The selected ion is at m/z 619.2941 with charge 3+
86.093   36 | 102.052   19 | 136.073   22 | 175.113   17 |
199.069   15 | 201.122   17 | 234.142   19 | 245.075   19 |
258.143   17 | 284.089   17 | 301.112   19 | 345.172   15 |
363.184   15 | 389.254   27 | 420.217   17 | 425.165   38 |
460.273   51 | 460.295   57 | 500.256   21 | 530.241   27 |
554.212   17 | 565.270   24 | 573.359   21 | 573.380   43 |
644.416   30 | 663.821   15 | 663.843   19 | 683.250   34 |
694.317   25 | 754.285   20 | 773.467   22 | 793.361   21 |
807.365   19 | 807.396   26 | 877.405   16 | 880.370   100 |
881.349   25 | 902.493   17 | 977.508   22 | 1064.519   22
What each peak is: 389.254 is y3 +TIR, 460.295 is y4 +A, 573.380 is y5 +L, 644.416 is y6 +A, 773.467 is y7 +E, 902.493 is y8 +E, 663.821 is y12 2+, 530.241 is b5, 500.256 is y9-H2O 2+, 554.212 is PPDDE internal
ID: LASEEPPDDEEALATIR, probability 90%
Modifications: none
Formula: C78H126N20O32
Calculated monoisotopic mass: 1854.8847 Da
Matched intensity: 27%
Bond coverage: 7 of 16
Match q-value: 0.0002
Species: Homo sapiens
Order not shown by the fragments: L1-E5, P6-D9, T15-R17

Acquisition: organism=Homo sapiens. Sample details: strain: 201B7 induced pluripotent stem cell line (passage 32); material: cell lysate tryptic digest. The proteins had been digested by trypsin. The mass spectrometer used for acquisition was TripleTOF 5600.